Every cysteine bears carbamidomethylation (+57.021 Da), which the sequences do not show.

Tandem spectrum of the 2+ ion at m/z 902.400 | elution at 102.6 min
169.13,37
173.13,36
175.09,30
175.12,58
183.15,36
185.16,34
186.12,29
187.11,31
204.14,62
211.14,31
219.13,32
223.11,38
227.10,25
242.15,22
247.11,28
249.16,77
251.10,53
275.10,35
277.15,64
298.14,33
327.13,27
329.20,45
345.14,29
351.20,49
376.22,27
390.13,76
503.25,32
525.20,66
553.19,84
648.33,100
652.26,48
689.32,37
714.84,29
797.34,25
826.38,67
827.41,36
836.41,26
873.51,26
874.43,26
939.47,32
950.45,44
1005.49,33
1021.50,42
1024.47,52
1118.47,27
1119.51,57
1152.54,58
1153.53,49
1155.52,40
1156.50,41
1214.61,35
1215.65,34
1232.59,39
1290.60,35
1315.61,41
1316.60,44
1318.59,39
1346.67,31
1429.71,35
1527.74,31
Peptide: (-17.03)-QYDYVMANSTPEAFGK
Confidence: high, 99%
Formula: C81H114N18O27S | Theoretical neutral mass: 1802.7822 Da | Explained intensity: 33% | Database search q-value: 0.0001 | Organism: Cupriavidus metallidurans | Neutral mass: 1802.785 Da
Ions assigned: 186.12: y(2)-H2O | 187.11: y(2)-NH3 | 204.14: y(2) | 247.11: a(2) | 275.10: b(2) | 298.14: internal-PEA | 351.20: y(3) | 390.13: b(3) | 525.20: a(4) | 553.19: b(4) | 648.33: y(6) | 652.26: b(5) | 836.41: y(8) | 950.45: y(9) | 1021.50: y(10) | 1152.54: y(11)

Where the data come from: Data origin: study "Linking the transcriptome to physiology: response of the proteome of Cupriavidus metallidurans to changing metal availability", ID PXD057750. The sample material stems from Cupriavidus metallidurans CH34. Sample conditions: medium: Tris-buffered mineral salt medium with sodium gluconate. Proteins were proteolysed with trypsin. The mass spectrometer used was Orbitrap Exploris 480, with HCD as the fragmentation method.